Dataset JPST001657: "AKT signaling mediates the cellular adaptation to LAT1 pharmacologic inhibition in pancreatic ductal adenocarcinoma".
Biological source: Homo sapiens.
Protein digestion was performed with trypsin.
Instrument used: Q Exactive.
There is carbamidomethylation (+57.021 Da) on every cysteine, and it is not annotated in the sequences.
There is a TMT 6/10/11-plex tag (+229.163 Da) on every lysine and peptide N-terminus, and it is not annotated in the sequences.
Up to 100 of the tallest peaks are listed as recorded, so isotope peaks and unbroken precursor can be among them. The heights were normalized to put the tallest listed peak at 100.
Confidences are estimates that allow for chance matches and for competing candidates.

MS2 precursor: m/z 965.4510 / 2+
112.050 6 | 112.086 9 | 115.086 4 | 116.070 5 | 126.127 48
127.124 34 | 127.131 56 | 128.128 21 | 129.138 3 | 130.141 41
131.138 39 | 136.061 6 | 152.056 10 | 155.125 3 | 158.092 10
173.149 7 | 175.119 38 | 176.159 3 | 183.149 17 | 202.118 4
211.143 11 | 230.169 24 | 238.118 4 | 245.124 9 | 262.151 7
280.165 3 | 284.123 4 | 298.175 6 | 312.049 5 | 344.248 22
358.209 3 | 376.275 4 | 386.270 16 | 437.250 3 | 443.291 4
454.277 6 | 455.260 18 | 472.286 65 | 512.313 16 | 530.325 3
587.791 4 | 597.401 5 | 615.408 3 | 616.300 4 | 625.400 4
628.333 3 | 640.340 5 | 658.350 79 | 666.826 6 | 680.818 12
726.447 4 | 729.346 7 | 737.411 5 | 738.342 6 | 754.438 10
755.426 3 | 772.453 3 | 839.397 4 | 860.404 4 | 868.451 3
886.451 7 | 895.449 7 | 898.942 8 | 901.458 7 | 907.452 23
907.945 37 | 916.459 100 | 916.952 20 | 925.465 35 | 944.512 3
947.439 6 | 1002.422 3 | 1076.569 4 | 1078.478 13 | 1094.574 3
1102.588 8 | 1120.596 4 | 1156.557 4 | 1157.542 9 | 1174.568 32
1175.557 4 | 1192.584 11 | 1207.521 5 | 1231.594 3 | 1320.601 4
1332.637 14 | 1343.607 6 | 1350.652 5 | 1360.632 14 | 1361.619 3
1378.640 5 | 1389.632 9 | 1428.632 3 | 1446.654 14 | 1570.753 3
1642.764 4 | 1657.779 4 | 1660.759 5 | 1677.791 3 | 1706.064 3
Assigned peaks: 175.12 y1+ +R, 262.15 y2+ +S, 472.29 y4+ +PL, 658.35 y6+ +GE, 860.40 y8+ +SD, 947.44 y9+ +S, 1078.48 y10+ +M, 1207.52 y11+ +E, 1320.60 y12+ +L, 386.27 b1+ +R, 443.29 b2+ +G, 158.09 y1-NH3+, 245.12 y2-NH3+, 358.21 y3-NH3+, 454.28 y4-H2O+, 455.26 y4-NH3+, 640.34 y6-H2O+, 1389.63 y13-H3PO4+, 1446.65 y14-H3PO4+, 512.31 b3-H3PO4+, 625.40 b4-H3PO4+, 754.44 b5-H3PO4+, 1174.57 b9-H3PO4+, 587.79 b9-H3PO4++, 1231.59 b10-H3PO4+, 616.30 b10-H3PO4++, 1360.63 b11-H3PO4+, 680.82 b11-H3PO4++, 729.35 b12-H3PO4++, 916.46 precursor-H3PO4++, 183.15 int. PL-CO, 211.14 int. PL, 280.17 int. PLS-H2O, 284.12 int. GEP, 298.18 int. PLS, 112.09 immonium R-NH3, 230.17 tag ion, 126.13 tag reporter, 127.12 tag reporter, 127.13 tag reporter, 128.13 tag reporter, 129.14 tag reporter, 130.14 tag reporter, 131.14 tag reporter
Possible peptides:
- RGS[Phospho]LEMSSDGEPLSR [almost certain]
Elemental formula: C72[13C]4H130N22[15N]O31PS | Calculated mass: 1928.8866 Da | Species: Homo sapiens | Order not shown by the fragments: S8-D9, G10-E11, P12-L13